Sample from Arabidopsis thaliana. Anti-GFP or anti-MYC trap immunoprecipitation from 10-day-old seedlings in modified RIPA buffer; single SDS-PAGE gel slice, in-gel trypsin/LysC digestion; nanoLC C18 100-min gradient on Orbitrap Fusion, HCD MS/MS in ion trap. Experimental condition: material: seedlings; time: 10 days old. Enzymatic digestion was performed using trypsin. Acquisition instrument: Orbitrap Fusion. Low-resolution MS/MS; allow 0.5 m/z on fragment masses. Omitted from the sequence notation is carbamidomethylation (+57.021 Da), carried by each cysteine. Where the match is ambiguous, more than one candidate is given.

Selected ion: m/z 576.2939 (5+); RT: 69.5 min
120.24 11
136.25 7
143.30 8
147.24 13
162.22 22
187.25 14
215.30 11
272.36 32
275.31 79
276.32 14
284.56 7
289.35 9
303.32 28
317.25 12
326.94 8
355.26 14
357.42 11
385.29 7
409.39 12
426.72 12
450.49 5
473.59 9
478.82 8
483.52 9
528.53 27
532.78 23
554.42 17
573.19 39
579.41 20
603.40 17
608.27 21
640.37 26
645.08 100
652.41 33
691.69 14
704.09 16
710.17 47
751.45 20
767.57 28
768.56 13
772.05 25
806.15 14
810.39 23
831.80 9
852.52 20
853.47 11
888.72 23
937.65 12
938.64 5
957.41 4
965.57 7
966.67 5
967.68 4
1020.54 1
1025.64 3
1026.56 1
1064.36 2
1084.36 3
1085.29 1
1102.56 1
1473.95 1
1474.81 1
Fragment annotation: Imm-F (120.24) | Imm-Y (136.25) | y2 (272.36) | a2 (275.31) | b2 (303.32) | y3 (409.39) | y7 2+ (426.72) | b3 (450.49) | b8 2+ (473.59) | y8 2+ (483.52) | y16 3+ (645.08) | y5 or b5 (652.41) | y18 3+ or b18 3+ (710.17) | y6 or b6 (751.45) | y20 3+ (772.05) | y21 3+ (810.39) | b14 2+ (831.80) | y7 (852.52) | y7 13C (853.47) | b15 2+ (888.72) | b16 2+ (957.41) | y8 (965.57) | y8 13C (966.67) | y9 (1102.56)
Top candidate: [Delta:H(2)C(2)]-LYFDSVGHYSRPDVLHLTVNEHPR
Chance of being right: 85%
Other possibilities: none
Theoretical neutral mass: 2876.4358 Da
Cleavages seen: 10 of 23
Residues whose order the peaks leave open: L1-Y2, S5-H8, Y9-V14, T18-E21, P23-R24